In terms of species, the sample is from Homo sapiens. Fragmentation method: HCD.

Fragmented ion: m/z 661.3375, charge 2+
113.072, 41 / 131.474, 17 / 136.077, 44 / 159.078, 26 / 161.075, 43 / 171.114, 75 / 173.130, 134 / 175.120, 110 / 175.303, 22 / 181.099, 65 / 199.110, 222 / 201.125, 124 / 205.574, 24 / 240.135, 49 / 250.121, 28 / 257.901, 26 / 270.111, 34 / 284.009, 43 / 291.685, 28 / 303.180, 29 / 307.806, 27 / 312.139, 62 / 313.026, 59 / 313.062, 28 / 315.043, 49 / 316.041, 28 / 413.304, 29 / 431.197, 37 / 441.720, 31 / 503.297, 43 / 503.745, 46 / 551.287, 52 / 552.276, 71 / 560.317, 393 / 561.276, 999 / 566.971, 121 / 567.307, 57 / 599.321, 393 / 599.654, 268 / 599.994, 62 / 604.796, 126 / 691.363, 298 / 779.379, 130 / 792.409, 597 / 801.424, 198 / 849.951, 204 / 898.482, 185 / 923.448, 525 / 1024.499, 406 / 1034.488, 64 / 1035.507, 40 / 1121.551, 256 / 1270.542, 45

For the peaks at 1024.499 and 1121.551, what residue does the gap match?
The match is proline (P): gap 97.052, residue mass 97.053.

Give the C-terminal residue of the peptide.
R = arginine.

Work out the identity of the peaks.
159.078 int GT, 171.114 int PT-CO, 173.130 a2, 175.120 y1, 181.099 int PT-H2O, 199.110 int PT, 201.125 b2, 303.180 y2, 431.197 int PTMT, 503.297 y4, 503.745 y9-H2O++, 552.276 y10-H2O++, 560.317 y5, 561.276 y10++, 604.796 y11++, 691.363 y6, 792.409 y7, 923.448 y8, 1024.499 y9, 1121.551 y10

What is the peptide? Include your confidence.
  LSPTMTMGTVQR 99%

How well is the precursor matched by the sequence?
theoretical_mz=661.3338; error=+5.6 ppm.